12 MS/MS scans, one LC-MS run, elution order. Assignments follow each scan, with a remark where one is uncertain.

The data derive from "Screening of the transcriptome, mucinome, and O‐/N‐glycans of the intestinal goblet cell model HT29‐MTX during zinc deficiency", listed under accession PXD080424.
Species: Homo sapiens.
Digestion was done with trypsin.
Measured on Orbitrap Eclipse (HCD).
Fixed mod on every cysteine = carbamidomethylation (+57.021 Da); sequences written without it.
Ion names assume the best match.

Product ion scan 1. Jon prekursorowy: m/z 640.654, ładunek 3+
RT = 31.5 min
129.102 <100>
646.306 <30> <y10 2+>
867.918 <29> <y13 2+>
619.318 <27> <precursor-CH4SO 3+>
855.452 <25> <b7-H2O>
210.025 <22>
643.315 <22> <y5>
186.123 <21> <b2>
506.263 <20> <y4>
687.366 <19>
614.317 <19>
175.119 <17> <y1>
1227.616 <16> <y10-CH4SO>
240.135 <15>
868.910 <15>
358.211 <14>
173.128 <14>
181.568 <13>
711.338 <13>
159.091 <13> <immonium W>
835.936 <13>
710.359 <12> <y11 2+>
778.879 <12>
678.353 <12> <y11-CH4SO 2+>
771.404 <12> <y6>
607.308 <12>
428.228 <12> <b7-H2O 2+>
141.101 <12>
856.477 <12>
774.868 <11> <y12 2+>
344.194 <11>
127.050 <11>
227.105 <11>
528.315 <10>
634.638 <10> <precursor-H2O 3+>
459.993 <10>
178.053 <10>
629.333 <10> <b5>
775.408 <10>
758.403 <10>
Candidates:
1) GKWEKPFEM(ox)KHTTER | secure

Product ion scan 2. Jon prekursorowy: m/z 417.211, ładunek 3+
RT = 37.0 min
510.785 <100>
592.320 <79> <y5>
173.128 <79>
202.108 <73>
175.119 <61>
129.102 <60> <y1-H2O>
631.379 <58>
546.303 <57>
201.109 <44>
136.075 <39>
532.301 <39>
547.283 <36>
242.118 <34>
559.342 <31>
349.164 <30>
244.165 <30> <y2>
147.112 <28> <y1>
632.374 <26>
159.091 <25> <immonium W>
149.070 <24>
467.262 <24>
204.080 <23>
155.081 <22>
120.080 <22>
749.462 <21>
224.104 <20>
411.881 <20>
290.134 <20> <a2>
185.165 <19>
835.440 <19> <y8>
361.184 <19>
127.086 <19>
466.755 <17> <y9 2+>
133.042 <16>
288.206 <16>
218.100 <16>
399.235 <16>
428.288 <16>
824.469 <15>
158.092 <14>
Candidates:
1) WMPGSVPNHPK | secure

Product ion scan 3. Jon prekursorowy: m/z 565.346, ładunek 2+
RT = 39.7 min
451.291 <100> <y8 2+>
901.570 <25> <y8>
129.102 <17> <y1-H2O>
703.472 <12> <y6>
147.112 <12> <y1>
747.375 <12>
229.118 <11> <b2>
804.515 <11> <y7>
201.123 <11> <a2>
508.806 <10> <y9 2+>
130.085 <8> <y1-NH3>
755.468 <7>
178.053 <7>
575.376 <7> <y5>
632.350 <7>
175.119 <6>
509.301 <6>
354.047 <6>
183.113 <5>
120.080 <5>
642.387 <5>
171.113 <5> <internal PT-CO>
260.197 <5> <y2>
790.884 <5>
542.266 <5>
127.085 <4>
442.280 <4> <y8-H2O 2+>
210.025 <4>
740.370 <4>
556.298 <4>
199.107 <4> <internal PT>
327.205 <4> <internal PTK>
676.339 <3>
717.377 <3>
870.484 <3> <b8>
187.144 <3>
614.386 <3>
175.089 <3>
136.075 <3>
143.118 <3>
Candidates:
1) LDPTKTTLLK | secure

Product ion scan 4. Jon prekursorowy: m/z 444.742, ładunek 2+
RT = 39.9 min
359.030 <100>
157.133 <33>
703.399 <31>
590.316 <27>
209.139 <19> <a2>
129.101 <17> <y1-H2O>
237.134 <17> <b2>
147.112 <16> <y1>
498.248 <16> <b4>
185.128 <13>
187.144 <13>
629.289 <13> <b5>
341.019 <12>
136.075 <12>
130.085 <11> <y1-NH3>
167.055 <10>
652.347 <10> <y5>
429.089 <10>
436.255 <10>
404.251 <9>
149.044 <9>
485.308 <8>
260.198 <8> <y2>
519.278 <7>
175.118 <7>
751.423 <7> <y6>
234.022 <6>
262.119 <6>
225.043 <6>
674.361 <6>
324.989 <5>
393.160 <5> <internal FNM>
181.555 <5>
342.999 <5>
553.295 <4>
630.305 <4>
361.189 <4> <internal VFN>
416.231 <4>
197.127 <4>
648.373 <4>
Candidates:
1) HVFNMLK | secure

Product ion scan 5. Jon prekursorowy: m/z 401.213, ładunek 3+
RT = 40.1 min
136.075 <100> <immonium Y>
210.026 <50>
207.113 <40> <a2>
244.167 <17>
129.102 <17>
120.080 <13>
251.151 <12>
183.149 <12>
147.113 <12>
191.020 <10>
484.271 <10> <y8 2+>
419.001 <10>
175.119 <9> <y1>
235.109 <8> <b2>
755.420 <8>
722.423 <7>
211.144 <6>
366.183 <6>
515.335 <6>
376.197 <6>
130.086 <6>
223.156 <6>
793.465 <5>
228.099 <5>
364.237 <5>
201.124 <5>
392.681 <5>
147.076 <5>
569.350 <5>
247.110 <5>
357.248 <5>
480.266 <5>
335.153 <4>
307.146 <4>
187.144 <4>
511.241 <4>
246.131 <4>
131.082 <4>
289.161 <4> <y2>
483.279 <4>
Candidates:
1) YASINAHRNR | favoured

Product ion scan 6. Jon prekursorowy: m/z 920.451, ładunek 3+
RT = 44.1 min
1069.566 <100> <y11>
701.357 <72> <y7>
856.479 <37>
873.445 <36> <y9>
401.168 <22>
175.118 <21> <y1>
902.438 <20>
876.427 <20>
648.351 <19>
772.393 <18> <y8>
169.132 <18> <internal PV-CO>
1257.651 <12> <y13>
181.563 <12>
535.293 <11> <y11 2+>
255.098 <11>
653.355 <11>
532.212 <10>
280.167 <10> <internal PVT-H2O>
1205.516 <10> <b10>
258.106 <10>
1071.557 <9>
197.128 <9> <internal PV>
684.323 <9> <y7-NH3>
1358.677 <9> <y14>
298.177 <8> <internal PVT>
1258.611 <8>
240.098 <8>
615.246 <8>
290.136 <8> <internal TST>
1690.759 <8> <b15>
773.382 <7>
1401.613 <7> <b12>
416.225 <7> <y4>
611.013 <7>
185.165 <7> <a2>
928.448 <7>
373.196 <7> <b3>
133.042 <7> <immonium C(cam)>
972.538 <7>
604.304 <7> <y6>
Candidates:
1) VLCCETPKGCPVTSTPVTAPSTPSGR | probable

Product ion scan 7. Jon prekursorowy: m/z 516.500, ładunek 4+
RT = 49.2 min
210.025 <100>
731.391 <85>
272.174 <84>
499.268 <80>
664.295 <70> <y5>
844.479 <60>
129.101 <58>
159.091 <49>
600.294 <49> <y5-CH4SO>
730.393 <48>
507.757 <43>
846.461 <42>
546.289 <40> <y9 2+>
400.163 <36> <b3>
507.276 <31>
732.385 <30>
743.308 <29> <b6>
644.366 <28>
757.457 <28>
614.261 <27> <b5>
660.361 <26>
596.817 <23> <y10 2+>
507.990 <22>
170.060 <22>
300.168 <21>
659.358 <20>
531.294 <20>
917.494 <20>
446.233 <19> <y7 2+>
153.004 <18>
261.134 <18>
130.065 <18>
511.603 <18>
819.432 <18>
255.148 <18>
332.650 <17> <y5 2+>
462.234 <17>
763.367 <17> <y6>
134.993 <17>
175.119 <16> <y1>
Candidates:
1) DFHVDEQTTVKVPMM(ox)NR | uncertain
2) DFHVDEQTTVKVPM(ox)MNR | uncertain
The site of the modification is ambiguous.

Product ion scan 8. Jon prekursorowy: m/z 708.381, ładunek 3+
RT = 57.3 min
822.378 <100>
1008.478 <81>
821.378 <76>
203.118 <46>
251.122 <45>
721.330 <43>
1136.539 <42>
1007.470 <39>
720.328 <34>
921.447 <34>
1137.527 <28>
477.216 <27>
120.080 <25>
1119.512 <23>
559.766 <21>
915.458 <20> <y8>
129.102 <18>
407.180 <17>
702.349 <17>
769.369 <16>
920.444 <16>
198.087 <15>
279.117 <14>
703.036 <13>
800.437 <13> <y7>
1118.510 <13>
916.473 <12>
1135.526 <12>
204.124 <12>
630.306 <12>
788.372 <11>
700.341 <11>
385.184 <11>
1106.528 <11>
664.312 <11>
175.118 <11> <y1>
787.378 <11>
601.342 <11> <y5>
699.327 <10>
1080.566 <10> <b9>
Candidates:
1) (pyro)-QIEELRSQIKDAQLQNAR | probable

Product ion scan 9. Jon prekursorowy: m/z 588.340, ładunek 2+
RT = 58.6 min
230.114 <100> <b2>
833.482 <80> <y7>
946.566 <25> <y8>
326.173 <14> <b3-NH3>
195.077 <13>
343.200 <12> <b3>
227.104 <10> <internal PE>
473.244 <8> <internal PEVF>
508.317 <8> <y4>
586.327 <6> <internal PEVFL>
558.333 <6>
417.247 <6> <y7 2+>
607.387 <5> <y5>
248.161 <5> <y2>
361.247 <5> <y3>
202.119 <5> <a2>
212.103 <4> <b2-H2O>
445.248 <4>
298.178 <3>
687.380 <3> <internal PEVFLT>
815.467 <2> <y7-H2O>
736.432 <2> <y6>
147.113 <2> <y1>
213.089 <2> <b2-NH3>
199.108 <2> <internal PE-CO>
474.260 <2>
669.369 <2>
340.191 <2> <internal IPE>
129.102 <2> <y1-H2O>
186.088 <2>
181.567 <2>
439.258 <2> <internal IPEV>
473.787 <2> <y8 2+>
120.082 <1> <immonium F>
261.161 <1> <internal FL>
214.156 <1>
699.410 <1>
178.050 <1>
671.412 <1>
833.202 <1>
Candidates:
1) TQIPEVFLTK | secure

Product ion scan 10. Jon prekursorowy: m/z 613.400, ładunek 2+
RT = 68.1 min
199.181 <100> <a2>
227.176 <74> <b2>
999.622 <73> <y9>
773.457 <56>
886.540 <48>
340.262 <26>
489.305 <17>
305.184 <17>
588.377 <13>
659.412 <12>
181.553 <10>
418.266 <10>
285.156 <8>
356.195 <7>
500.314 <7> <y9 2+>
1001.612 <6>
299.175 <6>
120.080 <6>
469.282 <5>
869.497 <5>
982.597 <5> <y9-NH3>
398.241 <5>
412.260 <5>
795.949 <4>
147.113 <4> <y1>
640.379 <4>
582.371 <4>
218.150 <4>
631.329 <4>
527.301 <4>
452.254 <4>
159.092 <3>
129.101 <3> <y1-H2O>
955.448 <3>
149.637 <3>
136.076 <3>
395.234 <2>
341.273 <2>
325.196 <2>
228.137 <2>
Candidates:
1) LLSEVKKLAPK | uncertain

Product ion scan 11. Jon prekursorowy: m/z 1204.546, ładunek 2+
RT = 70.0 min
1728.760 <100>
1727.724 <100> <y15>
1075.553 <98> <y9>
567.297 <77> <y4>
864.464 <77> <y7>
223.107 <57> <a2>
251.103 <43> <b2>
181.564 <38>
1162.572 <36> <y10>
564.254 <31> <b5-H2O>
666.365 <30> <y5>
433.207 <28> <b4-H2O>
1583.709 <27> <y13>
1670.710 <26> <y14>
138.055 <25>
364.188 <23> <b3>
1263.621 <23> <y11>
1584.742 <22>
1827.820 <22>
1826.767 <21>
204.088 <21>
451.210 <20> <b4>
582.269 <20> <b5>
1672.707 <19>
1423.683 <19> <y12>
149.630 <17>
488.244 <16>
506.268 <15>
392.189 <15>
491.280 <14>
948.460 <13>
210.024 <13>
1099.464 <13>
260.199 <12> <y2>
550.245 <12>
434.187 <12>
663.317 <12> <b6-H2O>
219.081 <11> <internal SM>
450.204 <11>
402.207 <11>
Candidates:
1) SYLSMVGSCCTSPNPTVCFLK | secure

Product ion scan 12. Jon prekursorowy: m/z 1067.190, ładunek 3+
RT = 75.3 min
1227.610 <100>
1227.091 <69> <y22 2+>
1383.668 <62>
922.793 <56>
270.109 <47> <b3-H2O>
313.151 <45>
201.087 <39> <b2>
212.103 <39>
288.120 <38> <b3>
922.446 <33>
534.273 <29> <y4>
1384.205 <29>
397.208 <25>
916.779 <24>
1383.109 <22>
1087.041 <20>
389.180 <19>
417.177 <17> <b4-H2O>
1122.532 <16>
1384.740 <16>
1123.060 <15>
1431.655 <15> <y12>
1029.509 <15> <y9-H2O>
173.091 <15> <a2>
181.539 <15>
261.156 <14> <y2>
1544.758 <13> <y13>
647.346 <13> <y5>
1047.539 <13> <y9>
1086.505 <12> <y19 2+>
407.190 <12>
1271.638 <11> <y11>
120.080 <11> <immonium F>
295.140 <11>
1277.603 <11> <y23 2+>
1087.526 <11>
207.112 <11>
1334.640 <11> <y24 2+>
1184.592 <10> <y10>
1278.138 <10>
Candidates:
1) AESFPNTPLADLGQDVICSHTEGLICLNK | probable